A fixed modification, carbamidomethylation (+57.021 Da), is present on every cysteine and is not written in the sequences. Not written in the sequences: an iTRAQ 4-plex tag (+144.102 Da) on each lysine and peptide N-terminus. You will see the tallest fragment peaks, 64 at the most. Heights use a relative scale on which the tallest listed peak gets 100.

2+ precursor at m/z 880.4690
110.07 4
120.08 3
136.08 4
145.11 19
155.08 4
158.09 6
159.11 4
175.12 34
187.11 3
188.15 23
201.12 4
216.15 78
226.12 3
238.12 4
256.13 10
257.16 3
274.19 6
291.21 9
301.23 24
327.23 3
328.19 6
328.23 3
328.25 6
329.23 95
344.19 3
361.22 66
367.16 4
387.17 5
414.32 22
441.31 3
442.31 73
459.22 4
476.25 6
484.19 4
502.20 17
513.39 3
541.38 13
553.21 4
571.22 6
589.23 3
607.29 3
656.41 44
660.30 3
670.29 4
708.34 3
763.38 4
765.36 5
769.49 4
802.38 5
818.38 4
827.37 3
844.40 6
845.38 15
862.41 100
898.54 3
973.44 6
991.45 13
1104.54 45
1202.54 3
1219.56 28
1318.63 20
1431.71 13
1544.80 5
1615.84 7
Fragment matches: y1 +R 175.12 | y2 +V 274.19 | y3 +S 361.22 | y4 +D 476.25 | y5 +M 607.29 | y6 +T 708.34 | y7 +G 765.36 | y8 +P 862.41 | y9 +E 991.45 | y10 +L 1104.54 | y11 +D 1219.56 | y12 +V 1318.63 | y13 +L 1431.71 | y14 +I 1544.80 | b1 +A 216.15 | b2 +I 329.23 | b3 +L 442.31 | b4 +V 541.38 | b5 +D 656.41 | b6 +L 769.49 | b7 +E 898.54 | y1-NH3 158.09 | y2-NH3 257.16 | y3-NH3 344.19 | y4-NH3 459.22 | y8-H2O 844.40 | y8-NH3 845.38 | y9-H2O 973.44 | y11-NH3 1202.54 | a1 188.15 | a2 301.23 | a3 414.32 | a4 513.39 | internal PG 155.08 | internal SV-CO 159.11 | internal SV 187.11 | internal PGT-H2O 238.12 | internal PGT 256.13 | internal LVD 328.19 | internal PGTM 387.17 | internal PGTMD 502.20 | internal PGTMDS 589.23 | whole tag 145.11
Top hit: AILVDLEPGTMDSVR - high, 99%
Mods: only the fixed ones
Molecular formula: C73[13C]3H130N19[15N]O25S
Monoisotopic mass: 1758.9308 Da
Bonds covered: 14 of 14
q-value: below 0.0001
Precursor neutral mass: 1758.923 Da

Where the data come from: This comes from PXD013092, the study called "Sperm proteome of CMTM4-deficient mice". Sample: Mus musculus. Recorded for this sample: material: sperm; itraq mix: Cmtm4 knockout and wild type. Peptides were generated by digestion with trypsin. Tandem mass spectra were obtained on Q Exactive.